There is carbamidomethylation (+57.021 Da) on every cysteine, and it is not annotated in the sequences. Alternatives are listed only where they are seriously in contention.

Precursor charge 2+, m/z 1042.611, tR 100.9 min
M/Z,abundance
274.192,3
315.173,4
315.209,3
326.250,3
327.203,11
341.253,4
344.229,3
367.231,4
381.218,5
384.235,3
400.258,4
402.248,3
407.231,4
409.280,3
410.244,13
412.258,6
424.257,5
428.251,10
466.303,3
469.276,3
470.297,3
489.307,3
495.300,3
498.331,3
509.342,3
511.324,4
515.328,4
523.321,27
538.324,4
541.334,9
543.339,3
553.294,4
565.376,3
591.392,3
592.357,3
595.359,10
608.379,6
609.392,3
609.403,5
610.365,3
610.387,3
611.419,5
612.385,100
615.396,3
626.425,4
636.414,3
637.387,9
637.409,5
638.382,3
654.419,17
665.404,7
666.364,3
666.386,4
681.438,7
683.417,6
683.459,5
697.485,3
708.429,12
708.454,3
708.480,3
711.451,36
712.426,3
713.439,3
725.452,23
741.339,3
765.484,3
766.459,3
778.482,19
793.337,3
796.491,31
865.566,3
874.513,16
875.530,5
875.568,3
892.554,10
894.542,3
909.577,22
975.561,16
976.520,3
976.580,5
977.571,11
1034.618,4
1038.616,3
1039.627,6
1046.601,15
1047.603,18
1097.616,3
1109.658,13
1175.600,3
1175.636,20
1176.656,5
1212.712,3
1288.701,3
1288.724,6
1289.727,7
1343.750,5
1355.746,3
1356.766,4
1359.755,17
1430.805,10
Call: NLVTLLAALEATYVPLQVR (99%)
Modifications: none; Bonds covered: 15 of 18; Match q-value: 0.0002; Precursor neutral mass: 2083.207 Da
Fragment matches: y5 (612.385), y6 (711.451), b8 (796.491), b5-H2O (523.321), b7 (725.452), b9 (909.577), y10 (1175.636), b8-H2O (778.482), y9 13C (1047.603), y12 (1359.755), b6 (654.419), y8 (975.561), y7 (874.513), y9 (1046.601), b4-H2O (410.244), b11 (1109.658), b7-NH3 (708.429), b3 (327.203), b9-NH3 (892.554), b4 (428.251), y13 (1430.805), y5-NH3 (595.359), b6-NH3 (637.387), b5 (541.334), y11 13C (1289.727), y11 (1288.724), y18-H2O(2+) (976.580), a6 (626.425), a4 (400.258), y4 (515.328), b10 (1038.616), y3 (402.248), y3-H2O (384.235), b13-H2O (1355.746), b6-H2O (636.414), y2 (274.192)

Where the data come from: Sample species: Adineta vaga. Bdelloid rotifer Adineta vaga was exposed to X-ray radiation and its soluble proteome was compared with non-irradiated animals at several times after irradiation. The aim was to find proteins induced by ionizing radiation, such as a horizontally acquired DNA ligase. The sample: material: whole animal soluble protein extract. The protein sample was treated with trypsin for digestion. What were the spectra measured on? timsTOF Pro.